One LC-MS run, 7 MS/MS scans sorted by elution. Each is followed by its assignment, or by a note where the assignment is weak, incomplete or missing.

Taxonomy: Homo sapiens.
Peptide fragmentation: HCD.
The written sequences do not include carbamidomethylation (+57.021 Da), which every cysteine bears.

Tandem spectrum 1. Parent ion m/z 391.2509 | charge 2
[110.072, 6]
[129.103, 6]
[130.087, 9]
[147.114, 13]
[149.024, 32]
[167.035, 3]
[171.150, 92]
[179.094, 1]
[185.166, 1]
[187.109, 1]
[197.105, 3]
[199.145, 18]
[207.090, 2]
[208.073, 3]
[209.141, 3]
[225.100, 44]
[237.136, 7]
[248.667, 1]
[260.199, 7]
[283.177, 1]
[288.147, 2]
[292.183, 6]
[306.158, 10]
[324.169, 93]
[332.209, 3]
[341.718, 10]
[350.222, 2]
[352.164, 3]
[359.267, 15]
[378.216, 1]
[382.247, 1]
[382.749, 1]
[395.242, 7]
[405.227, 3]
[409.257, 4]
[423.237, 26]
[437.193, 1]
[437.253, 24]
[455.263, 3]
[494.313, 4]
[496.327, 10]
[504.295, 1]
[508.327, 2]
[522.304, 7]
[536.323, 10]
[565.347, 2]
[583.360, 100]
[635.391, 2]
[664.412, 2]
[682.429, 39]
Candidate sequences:
1) VVSHVIK (very high)
Observed mass: 780.487 Da
Matched peaks: 110.072 [immonium H], 129.103 [y1-H2O], 130.087 [y1-NH3], 147.114 [y1], 171.150 [a2], 187.109 [int VS], 197.105 [int SH-CO], 199.145 [b2], 207.090 [int SH-H2O], 209.141 [int HV-CO], 225.100 [int SH], 237.136 [int HV], 248.667 [y4^2+], 260.199 [y2], 283.177 [y5-H2O^2+], 292.183 [y5^2+], 306.158 [int VSH-H2O], 324.169 [int VSH], 341.718 [y6^2+], 350.222 [int HVI], 359.267 [y3], 382.247 [p-H2O^2+], 395.242 [a4], 405.227 [b4-H2O], 423.237 [b4], 437.253 [int SHVI], 494.313 [a5], 496.327 [y4], 504.295 [b5-H2O], 522.304 [b5], 565.347 [y5-H2O], 583.360 [y5], 635.391 [b6], 664.412 [y6-H2O], 682.429 [y6]

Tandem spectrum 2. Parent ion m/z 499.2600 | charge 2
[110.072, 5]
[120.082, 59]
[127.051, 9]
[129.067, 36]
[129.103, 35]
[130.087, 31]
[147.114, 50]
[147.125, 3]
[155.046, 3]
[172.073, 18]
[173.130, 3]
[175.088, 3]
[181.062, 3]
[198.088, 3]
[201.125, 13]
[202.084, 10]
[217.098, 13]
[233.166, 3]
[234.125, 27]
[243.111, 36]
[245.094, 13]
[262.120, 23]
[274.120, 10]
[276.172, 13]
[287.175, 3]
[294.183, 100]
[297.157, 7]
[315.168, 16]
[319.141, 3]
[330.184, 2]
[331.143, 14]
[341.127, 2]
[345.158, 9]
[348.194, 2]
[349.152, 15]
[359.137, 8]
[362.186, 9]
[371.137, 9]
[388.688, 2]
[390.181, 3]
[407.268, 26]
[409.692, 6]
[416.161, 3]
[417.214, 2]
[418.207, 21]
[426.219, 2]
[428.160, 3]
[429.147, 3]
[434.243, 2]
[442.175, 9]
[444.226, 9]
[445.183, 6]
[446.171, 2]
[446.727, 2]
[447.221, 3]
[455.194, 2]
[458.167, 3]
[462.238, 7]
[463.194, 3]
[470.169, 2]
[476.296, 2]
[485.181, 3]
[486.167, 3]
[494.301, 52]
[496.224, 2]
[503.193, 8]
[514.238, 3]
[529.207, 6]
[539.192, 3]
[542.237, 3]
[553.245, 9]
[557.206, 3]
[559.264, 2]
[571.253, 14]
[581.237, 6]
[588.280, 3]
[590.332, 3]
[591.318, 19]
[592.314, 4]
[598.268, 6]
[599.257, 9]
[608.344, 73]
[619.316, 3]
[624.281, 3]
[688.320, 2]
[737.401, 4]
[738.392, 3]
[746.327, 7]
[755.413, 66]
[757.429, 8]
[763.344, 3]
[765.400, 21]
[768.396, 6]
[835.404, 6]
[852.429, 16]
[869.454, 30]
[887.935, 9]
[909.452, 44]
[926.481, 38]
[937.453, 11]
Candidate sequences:
1) AGNFNSLFK (very high)
Observed mass: 996.505 Da
Matched peaks: 120.082 [immonium F], 129.067 [b2], 129.103 [y1-H2O], 130.087 [y1-NH3], 147.114 [y1], 172.073 [int GN], 173.130 [int SL-CO], 201.125 [int SL], 202.084 [int NS], 234.125 [int NF-CO], 243.111 [b3], 262.120 [int NF], 276.172 [y2-H2O], 294.183 [y2], 297.157 [int NSL-H2O], 315.168 [int NSL], 319.141 [int GNF], 330.184 [int SLF-H2O], 331.143 [int FNS-H2O], 348.194 [int SLF], 349.152 [int FNS], 362.186 [a4], 390.181 [b4], 407.268 [y3], 462.238 [int FNSL], 463.194 [int NFNS], 494.301 [y4], 590.332 [y5-H2O], 591.318 [y5-NH3], 608.344 [y5], 737.401 [y6-H2O], 738.392 [y6-NH3], 755.413 [y6], 852.429 [y7-NH3], 869.454 [y7], 909.452 [y8-NH3], 926.481 [y8]

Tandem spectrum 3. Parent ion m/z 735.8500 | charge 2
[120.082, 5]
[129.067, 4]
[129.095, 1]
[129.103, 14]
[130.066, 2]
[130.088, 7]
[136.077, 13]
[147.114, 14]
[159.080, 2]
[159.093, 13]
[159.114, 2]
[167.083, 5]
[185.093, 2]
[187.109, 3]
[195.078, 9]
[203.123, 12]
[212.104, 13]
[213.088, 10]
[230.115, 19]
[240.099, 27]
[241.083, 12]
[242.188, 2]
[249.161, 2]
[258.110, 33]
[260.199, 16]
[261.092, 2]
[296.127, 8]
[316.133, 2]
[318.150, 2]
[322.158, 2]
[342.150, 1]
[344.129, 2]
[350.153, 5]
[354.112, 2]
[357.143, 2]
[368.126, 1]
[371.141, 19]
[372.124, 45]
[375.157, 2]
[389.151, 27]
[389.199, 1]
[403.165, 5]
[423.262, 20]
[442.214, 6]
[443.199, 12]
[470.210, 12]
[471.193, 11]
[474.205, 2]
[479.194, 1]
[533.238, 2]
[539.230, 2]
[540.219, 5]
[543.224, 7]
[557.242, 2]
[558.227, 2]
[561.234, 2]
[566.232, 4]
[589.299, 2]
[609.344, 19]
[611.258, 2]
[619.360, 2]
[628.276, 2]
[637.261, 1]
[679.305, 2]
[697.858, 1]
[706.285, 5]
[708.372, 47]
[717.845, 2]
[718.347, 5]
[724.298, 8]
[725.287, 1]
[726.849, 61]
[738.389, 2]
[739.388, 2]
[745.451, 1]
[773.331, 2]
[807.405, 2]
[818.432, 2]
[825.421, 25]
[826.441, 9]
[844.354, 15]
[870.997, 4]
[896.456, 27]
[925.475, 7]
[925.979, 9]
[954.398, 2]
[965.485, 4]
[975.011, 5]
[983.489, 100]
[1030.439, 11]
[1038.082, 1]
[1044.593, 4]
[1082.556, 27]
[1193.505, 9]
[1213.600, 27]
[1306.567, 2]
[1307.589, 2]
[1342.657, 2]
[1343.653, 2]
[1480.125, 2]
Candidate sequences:
1) QEMVSASEWYLK (high)
Observed mass: 1469.685 Da
Matched peaks: 129.103 [y1-H2O], 130.088 [y1-NH3], 136.077 [immonium Y], 147.114 [y1], 159.093 [immonium W], 159.114 [int VS-CO], 187.109 [int VS], 230.115 [a2], 240.099 [b2-H2O], 241.083 [b2-NH3], 242.188 [y2-H2O], 258.110 [b2], 260.199 [y2], 261.092 [int EM], 316.133 [int EW], 318.150 [int MVS], 322.158 [int WY-CO], 350.153 [int WY], 371.141 [b3-H2O], 372.124 [b3-NH3], 389.151 [b3], 403.165 [int SEW], 423.262 [y3], 470.210 [b4-H2O], 471.193 [b4-NH3], 474.205 [int ASEW], 479.194 [int EWY], 557.242 [b5-H2O], 558.227 [b5-NH3], 566.232 [int SEWY], 609.344 [y4], 628.276 [b6-H2O], 726.849 [p-H2O^2+], 738.389 [y5], 807.405 [y6-H2O], 825.421 [y6], 844.354 [b8-H2O], 896.456 [y7], 965.485 [y8-H2O], 983.489 [y8], 1030.439 [b9-H2O], 1082.556 [y9], 1193.505 [b10-H2O], 1213.600 [y10]

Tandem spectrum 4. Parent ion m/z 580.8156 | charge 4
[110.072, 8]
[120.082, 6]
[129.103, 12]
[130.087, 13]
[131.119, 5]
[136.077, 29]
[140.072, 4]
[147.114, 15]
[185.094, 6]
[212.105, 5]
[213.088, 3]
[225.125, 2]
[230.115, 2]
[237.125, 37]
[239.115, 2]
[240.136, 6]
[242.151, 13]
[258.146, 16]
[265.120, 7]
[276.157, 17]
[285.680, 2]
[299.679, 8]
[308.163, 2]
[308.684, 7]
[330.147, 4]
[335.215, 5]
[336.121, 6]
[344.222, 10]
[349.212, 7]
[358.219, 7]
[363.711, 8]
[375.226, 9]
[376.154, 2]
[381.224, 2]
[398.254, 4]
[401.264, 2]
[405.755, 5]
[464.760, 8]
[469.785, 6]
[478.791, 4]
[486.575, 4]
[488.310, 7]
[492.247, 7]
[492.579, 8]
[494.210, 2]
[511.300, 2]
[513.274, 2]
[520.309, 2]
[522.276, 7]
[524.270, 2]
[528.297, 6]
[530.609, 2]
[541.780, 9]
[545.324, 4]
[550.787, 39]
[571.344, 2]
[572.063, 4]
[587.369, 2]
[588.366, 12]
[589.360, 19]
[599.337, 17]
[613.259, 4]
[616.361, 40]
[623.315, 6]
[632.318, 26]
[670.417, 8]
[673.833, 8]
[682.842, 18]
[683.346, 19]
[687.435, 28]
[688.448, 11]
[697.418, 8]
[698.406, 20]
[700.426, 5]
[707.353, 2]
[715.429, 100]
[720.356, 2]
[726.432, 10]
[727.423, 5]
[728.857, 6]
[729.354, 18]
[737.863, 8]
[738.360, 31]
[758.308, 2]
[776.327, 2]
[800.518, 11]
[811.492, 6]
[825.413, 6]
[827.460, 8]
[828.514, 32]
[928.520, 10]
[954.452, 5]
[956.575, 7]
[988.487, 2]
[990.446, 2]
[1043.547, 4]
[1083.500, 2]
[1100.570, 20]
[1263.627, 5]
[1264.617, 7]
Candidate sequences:
1) [Acetyl]-KVKFAVLQTYGDTTHTLVEK (high)
Observed mass: 2319.233 Da
Matched peaks: 110.072 [immonium H], 120.082 [immonium F], 129.103 [y1-H2O], 130.087 [y1-NH3], 136.077 [immonium Y], 147.114 [y1], 258.146 [y2-H2O], 276.157 [y2], 336.121 [int YGD], 363.711 [y6^2+], 375.226 [y3], 464.760 [y8^2+], 488.310 [y4], 513.274 [y9-H2O^2+], 522.276 [y9^2+], 541.780 [y10-H2O^2+], 550.787 [y10^2+], 571.344 [y5-H2O], 589.360 [y5], 623.315 [y11-H2O^2+], 632.318 [y11^2+], 673.833 [y12-H2O^2+], 682.842 [y12^2+], 683.346 [y12^2+ 13C], 737.863 [y13-H2O^2+], 738.360 [y13-NH3^2+], 827.460 [y7], 928.520 [y8], 1043.547 [y9], 1100.570 [y10], 1263.627 [y11]

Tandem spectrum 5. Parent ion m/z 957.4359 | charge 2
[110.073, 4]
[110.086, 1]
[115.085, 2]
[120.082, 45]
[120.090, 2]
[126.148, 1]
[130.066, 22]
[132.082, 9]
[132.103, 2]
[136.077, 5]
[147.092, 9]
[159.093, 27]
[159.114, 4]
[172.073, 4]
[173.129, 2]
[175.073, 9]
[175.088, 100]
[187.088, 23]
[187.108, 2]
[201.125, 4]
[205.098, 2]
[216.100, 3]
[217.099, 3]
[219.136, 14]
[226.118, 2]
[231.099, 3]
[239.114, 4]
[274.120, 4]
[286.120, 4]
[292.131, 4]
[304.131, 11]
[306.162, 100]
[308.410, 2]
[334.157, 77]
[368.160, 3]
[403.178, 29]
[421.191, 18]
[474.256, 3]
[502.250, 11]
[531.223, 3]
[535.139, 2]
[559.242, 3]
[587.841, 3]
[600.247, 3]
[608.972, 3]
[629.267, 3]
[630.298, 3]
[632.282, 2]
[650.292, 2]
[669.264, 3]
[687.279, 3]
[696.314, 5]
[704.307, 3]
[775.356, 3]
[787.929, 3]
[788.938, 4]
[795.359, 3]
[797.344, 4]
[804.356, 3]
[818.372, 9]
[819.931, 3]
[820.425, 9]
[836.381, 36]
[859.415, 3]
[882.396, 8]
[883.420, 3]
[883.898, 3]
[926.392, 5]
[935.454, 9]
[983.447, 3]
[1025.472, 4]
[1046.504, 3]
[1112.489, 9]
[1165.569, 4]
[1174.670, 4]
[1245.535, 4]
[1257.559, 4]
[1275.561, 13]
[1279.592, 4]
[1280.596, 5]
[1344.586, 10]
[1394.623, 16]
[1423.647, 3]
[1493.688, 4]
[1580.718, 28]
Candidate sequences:
1) FWSVDDTQVHTEYSSL (very high)
Observed mass: 1912.857 Da
Matched peaks: 110.073 [immonium H], 120.082 [immonium F], 132.103 [y1], 136.077 [immonium Y], 159.093 [immonium W], 159.114 [int SV-CO], 175.073 [int SS], 187.108 [int SV], 201.125 [y2-H2O], 219.136 [y2], 231.099 [int TE], 239.114 [int HT], 274.120 [int WS], 334.157 [b2], 368.160 [int HTE], 403.178 [b3-H2O], 421.191 [b3], 502.250 [b4-H2O], 531.223 [int HTEY], 650.292 [b11-NH3^2+], 818.372 [y7-H2O], 836.381 [y7], 883.898 [y15^2+], 935.454 [y8], 1279.592 [y11], 1280.596 [y11 13C], 1394.623 [y12], 1493.688 [y13], 1580.718 [y14]

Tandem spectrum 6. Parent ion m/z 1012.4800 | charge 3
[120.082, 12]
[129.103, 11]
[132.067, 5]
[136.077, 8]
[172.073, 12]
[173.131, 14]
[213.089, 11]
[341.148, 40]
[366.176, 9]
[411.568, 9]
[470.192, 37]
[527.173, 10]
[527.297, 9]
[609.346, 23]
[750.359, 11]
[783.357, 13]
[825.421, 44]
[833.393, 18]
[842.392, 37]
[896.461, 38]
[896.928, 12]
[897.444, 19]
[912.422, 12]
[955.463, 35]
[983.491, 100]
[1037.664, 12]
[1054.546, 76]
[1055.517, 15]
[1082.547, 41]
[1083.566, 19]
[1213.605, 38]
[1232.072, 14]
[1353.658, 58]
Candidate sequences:
1) SLEM[Oxidation]IDHIVGNQPDQEMVSASEWYLK (high)
Observed mass: 3034.418 Da
Matched peaks: 129.103 [y1-H2O], 136.077 [immonium Y], 172.073 [int GN], 173.131 [a2], 213.089 [int PD], 341.148 [int QPD], 470.192 [int PDQE], 609.346 [y4], 825.421 [y6], 833.393 [y14-NH3^2+], 896.461 [y7], 896.928 [y15-H2O^2+], 955.463 [b8], 983.491 [y8], 1054.546 [b9], 1082.547 [y9], 1213.605 [y10], 1353.658 [b12]

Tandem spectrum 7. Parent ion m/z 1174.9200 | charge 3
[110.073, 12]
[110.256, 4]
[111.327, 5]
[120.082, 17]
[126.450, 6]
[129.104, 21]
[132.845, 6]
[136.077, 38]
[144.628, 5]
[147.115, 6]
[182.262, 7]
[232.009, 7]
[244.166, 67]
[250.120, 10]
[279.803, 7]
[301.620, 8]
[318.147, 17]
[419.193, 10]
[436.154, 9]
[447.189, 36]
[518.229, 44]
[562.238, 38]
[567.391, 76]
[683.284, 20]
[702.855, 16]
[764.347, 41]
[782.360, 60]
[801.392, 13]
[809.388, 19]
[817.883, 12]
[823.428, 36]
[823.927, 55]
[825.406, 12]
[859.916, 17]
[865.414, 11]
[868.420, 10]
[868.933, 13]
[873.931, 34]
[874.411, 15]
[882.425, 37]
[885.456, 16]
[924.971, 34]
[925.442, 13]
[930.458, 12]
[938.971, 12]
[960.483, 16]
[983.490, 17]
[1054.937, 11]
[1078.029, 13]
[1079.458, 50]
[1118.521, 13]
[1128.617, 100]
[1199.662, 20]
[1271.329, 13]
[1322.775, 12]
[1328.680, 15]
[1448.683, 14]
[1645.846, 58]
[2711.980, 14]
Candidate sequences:
1) TTHTLVEKMN[Deamidated]YIGQFLPGYEAPAFMDPLLPK (low)
2) TTHTLVEKMNYIGQ[Deamidated]FLPGYEAPAFMDPLLPK (very low)
3) TTHTLVEKMNYIGQFLPGYEAPAFMDPLLPK picked at isotope +1 (very low)
Observed mass: 3521.738 Da
Matched peaks for the first candidate: 110.073 [immonium H], 120.082 [immonium F], 129.104 [y1-H2O], 136.077 [immonium Y], 147.115 [y1], 244.166 [y2], 318.147 [int PGY], 447.189 [int PGYE], 518.229 [int PGYEA], 562.238 [int PAFMD], 567.391 [y5], 809.388 [b14^2+], 823.428 [y15^2+], 823.927 [y15^2+ 13C], 873.931 [b15-H2O^2+], 874.411 [b15-NH3^2+], 930.458 [b16-H2O^2+], 1128.617 [y10], 1199.662 [y11], 1328.680 [y12], 1645.846 [y15]